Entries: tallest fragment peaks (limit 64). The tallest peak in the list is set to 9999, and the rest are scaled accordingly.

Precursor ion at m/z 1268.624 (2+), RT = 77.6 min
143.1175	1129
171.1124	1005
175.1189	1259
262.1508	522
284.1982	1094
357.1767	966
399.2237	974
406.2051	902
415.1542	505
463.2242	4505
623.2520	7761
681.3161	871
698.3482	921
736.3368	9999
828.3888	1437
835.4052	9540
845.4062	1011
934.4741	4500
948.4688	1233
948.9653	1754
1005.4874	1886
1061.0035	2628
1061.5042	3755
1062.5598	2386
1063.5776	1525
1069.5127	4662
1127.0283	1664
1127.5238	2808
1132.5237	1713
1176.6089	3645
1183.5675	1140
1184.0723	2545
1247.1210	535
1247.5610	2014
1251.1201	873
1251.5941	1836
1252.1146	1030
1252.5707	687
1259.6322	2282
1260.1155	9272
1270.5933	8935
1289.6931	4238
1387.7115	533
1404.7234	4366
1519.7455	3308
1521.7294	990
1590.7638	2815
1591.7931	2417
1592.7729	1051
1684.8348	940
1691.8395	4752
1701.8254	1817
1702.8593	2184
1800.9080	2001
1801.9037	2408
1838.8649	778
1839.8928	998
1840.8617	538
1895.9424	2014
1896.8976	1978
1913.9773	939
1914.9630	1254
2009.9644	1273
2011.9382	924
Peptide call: GLLDQNGFTADDINKVVLC[Carbamidomethyl]GGSSR
Assignment confidence: very high, 99%
Other contenders: nothing close
Formula: C106H174N32O38S | Theoretical neutral mass: 2535.2388 Da | Organism: Homo sapiens | Neutral mass: 2535.233 Da
Fragment matches: 736.3368: y7, 835.4052: y8, 1260.1155: precursor-NH3++, 623.2520: y6, 1691.8395: y16, 1069.5127: y20++, 463.2242: y5, 934.4741: y9, 1404.7234: y13, 1289.6931: y12, 1061.5042: y20-NH3++ M+1, 1176.6089: y11, 1519.7455: y14, 1590.7638: y15, 1127.5238: y21++ M+1, 1061.0035: y20-NH3++, 1184.0723: y22++ M+1, 1801.9037: b17 M+1, 1062.5598: y10, 1259.6322: precursor-H2O++, 1247.5610: b12, 1895.9424: y18, 1800.9080: b17, 1005.4874: y19++, 1701.8254: b16, 948.9653: y18++ M+1, 1132.5237: b11, 1127.0283: y21++, 828.3888: b8-NH3, 2009.9644: y19, 175.1189: y1, 948.4688: y18++, 1183.5675: y22++, 143.1175: a2, 284.1982: b3, 845.4062: b8, 171.1124: b2, 399.2237: b4, 357.1767: internal LDQ, 1684.8348: b16-NH3, 1913.9773: b18, 698.3482: b7, 406.2051: y4, 681.3161: b7-NH3, 1387.7115: y13-NH3, 262.1508: y2, 415.1542: internal DQNG

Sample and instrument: Species: Homo sapiens. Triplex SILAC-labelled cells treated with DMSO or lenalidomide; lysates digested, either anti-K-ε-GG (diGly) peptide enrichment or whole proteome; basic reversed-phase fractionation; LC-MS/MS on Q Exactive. Recorded for this sample: extract: whole proteome; method: triplex SILAC (light/medium/heavy), basic reversed-phase fractionation, Q Exactive; silac mix: light lenalidomide 1 uM, medium lenalidomide 10 uM, heavy DMSO; fraction: 18. Enzymatic digestion was performed using trypsin. The peptide ions were fragmented by HCD.